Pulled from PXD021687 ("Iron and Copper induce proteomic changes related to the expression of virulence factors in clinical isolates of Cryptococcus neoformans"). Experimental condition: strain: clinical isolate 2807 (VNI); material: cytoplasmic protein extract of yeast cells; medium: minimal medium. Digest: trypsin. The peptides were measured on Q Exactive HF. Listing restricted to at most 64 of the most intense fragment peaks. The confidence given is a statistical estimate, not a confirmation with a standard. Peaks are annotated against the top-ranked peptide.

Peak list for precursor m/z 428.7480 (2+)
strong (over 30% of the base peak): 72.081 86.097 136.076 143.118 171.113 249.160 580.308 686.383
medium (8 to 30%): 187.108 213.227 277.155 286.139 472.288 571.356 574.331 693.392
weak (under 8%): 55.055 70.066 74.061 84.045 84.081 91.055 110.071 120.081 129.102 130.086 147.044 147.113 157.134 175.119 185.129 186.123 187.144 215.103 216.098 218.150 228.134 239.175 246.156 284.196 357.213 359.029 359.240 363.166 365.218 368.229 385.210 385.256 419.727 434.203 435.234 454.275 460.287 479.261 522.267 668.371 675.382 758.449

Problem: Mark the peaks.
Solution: 143.118 a2, 171.113 b2, 686.383 y6, 86.097 immonium L/I, 286.139 b3, 571.356 y5, 129.102 y1-H2O, 147.113 y1, 218.150 y2, 70.066 immonium P, 357.213 internal IDK, 84.081 immonium K-NH3, 130.086 y1-NH3, 84.045 immonium Q-NH3, 668.371 y6-H2O

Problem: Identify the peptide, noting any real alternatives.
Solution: GIDKPQAK
How sure: good
Looks chimeric with: VALNTLAR [z=2] - 175.119 y1, 246.156 y2, 284.196 b3, 359.240 y3, 460.287 y4, 574.331 y5, 758.449 y7